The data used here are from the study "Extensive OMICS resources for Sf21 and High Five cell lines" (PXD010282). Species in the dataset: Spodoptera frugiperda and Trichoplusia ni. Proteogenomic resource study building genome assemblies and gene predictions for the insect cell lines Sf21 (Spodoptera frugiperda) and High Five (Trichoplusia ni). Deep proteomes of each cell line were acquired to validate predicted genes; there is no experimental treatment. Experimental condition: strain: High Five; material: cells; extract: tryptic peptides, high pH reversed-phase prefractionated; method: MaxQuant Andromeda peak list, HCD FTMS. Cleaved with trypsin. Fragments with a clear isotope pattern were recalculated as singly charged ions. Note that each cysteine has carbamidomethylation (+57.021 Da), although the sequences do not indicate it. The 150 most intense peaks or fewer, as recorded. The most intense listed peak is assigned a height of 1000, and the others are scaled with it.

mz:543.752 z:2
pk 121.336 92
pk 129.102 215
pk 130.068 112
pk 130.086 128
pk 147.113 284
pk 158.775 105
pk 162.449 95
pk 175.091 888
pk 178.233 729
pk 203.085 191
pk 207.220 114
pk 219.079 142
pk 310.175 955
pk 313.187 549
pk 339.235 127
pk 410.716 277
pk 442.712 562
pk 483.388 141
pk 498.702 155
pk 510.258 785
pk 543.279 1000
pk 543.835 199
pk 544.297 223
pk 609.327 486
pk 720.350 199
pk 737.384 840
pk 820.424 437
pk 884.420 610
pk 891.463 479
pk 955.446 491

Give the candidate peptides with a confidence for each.
- MAM[Oxidation]QVAEYK, probability 99%

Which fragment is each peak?
y(1)-18 at 129.102 | y(1)-17 at 130.086 | y(1) at 147.113 | a(2) at 175.091 | b(2) at 203.085 | internal-AM[Oxidation] at 219.079 | y(2) at 310.175 | y(7)-64(2+) at 410.716 | y(7)(2+) at 442.712 | y(4) at 510.258 | y(5) at 609.327 | y(6)-17 at 720.350 | y(6) at 737.384 | y(7)-64 at 820.424 | y(7) at 884.420 | y(8)-64 at 891.463 | y(8) at 955.446

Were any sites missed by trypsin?
No, none.

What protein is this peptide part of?
Atlastin-like isoform X1 (LOC113501762, A0A7E5WDP5, Trichoplusia ni), residues 591 to 599.

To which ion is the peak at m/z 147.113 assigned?
The ion y(1) gives the peak at m/z 147.113; it corresponds to the last residue (K), charge 1+.